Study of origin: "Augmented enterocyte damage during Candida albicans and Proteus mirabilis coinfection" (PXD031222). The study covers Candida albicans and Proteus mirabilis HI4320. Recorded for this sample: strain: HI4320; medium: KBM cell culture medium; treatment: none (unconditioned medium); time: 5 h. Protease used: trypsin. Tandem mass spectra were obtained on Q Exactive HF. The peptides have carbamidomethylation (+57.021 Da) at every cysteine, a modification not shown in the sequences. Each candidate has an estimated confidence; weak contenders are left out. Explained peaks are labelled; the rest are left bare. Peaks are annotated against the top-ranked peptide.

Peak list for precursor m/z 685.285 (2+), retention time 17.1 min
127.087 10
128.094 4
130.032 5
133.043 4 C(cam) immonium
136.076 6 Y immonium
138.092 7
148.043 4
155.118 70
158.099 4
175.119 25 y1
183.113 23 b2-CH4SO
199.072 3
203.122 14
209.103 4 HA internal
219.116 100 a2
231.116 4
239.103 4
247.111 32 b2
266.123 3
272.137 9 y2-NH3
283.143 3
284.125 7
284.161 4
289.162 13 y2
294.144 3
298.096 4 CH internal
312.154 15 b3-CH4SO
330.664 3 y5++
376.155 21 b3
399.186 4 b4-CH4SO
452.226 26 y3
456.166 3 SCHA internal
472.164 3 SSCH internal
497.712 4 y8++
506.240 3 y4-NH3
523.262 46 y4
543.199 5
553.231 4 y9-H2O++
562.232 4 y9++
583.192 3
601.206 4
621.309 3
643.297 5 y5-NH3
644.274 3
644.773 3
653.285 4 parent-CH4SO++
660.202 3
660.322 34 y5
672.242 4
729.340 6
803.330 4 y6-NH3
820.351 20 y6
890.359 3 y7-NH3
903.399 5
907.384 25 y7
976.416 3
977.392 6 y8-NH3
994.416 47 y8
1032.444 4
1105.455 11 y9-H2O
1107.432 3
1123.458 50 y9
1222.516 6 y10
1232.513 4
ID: M(+15.99)VESSCHAYNR
Confidence: 99%
Elemental formula: C54H84N18O20S2; Calculated monoisotopic mass: 1368.5551 Da; Matched intensity: 74%; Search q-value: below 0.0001; Protein: Formate acetyltransferase (pflB, B4EV98)